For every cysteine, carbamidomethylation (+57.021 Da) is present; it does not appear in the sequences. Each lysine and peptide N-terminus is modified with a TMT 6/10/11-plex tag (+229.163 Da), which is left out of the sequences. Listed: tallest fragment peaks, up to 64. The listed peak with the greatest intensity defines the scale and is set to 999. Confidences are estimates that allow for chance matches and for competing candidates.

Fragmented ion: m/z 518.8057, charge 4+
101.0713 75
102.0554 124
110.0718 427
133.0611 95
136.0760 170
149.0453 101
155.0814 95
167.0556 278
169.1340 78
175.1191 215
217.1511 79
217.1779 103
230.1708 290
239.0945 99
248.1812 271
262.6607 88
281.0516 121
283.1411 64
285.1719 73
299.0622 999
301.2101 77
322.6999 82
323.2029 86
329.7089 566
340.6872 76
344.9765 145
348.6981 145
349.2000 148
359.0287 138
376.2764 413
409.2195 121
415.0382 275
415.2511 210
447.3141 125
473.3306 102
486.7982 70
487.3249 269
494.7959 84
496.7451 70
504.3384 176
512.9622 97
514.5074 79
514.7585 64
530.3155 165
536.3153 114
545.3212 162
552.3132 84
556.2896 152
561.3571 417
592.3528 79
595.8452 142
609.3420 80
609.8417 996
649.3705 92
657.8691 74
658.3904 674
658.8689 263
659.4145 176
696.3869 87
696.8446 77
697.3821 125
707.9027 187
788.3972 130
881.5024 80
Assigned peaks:
376.28	y1 +K
504.34	y2 +Q
561.36	y3 +G
329.71	y4(2+) +P
494.80	b5(2+)
545.32	b6(2+) +T
609.84	b7(2+) +E
707.90	b9(2+) +PV
536.32	b6-18(2+)
283.14	int(PGQ)
101.07	immonium Q
102.06	immonium E
230.17	whole tag
Peptide: KGQESTEPVPGQK (confident, 99%)
Molecular formula: C82[13C]12H157N20[15N]3O28
Error: +2.6 ppm
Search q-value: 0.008
Source protein: Translation initiation factor eIF2B subunit gamma (Eif2b3, P70541)
Measured neutral mass: 2071.194 Da
Order not fixed by the main ion series: K1-S5, P8-V9

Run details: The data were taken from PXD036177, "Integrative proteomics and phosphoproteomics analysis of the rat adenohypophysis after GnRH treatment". The sample was taken from Rattus norvegicus. Recorded for this sample: material: adenohypophysis; multiplexed conditions: negative control and GnRH (gonadorelin) treated. The protease used was trypsin. Setup: Q Exactive HF, HCD.